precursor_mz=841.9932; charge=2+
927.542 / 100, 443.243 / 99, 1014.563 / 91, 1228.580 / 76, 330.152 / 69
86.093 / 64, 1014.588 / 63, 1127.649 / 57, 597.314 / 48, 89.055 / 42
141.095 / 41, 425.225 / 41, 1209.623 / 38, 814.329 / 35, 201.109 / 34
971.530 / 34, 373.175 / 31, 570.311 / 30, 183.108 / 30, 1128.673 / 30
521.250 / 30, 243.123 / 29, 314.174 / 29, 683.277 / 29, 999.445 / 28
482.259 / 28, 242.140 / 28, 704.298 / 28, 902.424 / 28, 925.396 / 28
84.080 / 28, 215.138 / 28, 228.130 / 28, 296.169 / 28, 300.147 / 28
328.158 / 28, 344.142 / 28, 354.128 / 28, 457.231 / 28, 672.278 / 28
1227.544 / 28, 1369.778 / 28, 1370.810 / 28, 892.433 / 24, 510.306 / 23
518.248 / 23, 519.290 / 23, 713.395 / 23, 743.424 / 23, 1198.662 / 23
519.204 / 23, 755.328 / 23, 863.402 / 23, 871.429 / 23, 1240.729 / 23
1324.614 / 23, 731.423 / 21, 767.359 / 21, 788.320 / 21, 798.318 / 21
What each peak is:
731.423: y7+
927.542: y9+
1014.588: y10+
1127.649: y11+
1240.729: y12+
1369.778: y13+
215.138: b2+
443.243: b4+
84.080: K-NH3 immonium
86.093: L/I immonium
Best candidate: ITVELISPVALELGTK
Estimated confidence: highly likely, 90%
Lower-ranked matches: nothing close
Modified residues: none
Molecular formula: C77H135N17O24
Precursor error: -8.8 ppm
Matched intensity: 25%
Bond coverage: 7 of 15
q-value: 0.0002
Protein: Elongation factor Tu (tuf, P56003)
Species: Helicobacter pylori
Measured neutral mass: 1681.972 Da
Residues whose order the peaks leave open: I1-T2, P8-V9, A10-K16

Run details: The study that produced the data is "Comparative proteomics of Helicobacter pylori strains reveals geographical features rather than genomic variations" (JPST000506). Conditions of this sample: organism: Helicobacter pylori. The proteins were cleaved with trypsin.